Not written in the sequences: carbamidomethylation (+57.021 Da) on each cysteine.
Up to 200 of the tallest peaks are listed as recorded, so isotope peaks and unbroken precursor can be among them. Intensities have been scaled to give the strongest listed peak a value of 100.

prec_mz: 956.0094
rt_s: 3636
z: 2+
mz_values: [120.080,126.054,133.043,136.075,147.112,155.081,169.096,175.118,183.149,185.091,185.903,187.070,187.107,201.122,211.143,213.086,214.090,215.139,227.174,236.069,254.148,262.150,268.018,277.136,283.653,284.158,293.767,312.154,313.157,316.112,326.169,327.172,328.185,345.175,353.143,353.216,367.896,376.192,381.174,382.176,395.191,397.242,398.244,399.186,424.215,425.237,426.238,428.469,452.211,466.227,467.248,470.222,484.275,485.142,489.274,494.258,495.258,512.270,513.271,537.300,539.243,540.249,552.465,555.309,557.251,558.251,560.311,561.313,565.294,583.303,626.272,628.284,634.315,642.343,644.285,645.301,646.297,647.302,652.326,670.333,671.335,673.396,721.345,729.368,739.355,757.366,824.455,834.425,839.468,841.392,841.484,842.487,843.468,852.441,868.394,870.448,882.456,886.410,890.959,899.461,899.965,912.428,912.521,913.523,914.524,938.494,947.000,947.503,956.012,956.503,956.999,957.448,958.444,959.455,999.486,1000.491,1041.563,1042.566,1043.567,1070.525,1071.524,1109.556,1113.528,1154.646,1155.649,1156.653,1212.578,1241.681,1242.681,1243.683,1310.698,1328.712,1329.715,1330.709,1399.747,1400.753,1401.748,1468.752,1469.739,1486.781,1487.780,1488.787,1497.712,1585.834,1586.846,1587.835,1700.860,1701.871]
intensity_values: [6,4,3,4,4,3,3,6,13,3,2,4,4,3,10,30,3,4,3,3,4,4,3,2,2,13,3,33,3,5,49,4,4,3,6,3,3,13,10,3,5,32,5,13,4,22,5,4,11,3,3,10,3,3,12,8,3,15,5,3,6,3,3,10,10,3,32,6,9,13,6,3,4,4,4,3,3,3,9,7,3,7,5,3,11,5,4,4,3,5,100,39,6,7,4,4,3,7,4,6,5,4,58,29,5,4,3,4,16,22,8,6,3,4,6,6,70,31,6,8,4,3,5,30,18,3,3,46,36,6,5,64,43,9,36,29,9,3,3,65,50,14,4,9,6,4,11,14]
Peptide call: LPDVSASSLEAPAIAINSR - very high
Modified residues: none
Backbone bonds with an ion: 17 of 18
Source protein: Uncharacterized protein LOC116303199 (LOC116303199, A0A6P8IQL5)
Protein positions: 162-180
Fragment matches:
AP internal: 169.096
y1: 175.118
a2: 183.149
PD-CO internal: 185.091
VS internal: 187.107
SL internal: 201.122
b2: 211.143
PD internal: 213.086
PD internal isotope: 214.090
y2: 262.150
PDV internal: 312.154
PDV internal isotope: 313.157
b3: 326.169
b3 isotope: 327.172
VSAS internal: 345.175
APAI internal: 353.216
y3: 376.192
a4: 397.242
a4 isotope: 398.244
PDVS internal: 399.186
b4: 425.237
b4 isotope: 426.238
PDVSA internal: 470.222
a5: 484.275
y4: 489.274
b5-H2O: 494.258
b5-H2O isotope: 495.258
b5: 512.270
b5 isotope: 513.271
a6: 555.309
PDVSAS internal: 557.251
PDVSAS internal isotope: 558.251
y5: 560.311
y5 isotope: 561.313
b6-H2O: 565.294
b6: 583.303
a7: 642.343
b7-H2O: 652.326
b7: 670.333
b7 isotope: 671.335
y6: 673.396
b8-H2O: 739.355
b8: 757.366
y8-NH3: 824.455
y8: 841.484
y8 isotope: 842.487
b9-H2O: 852.441
b9: 870.448
y18-NH3++: 890.959
y18++: 899.461
y18++ isotope: 899.965
y9: 912.521
y9 isotope: 913.523
y9 2nd isotope: 914.524
precursor-H2O++: 947.000
precursor-NH3++: 947.503
precursor++: 956.012
b10: 999.486
b10 isotope: 1000.491
y10: 1041.563
y10 isotope: 1042.566
y10 2nd isotope: 1043.567
b11: 1070.525
b11 isotope: 1071.524
y11: 1154.646
y11 isotope: 1155.649
y11 2nd isotope: 1156.653
y12: 1241.681
y12 isotope: 1242.681
y12 2nd isotope: 1243.683
y13-H2O: 1310.698
y13: 1328.712
y13 isotope: 1329.715
y13 2nd isotope: 1330.709
y14: 1399.747
y14 isotope: 1400.753
y14 2nd isotope: 1401.748
y15-H2O: 1468.752
y15-NH3: 1469.739
y15: 1486.781
y15 isotope: 1487.780
y15 2nd isotope: 1488.787
y16: 1585.834
y16 isotope: 1586.846
y17: 1700.860
y17 isotope: 1701.871

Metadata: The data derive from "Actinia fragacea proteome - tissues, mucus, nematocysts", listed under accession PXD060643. This sample is of Actinia fragacea origin. Conditions of this sample: extract: SDT buffer protein extract, trypsin digest. Enzymatic digestion was performed using trypsin. Instrument: Q Exactive HF.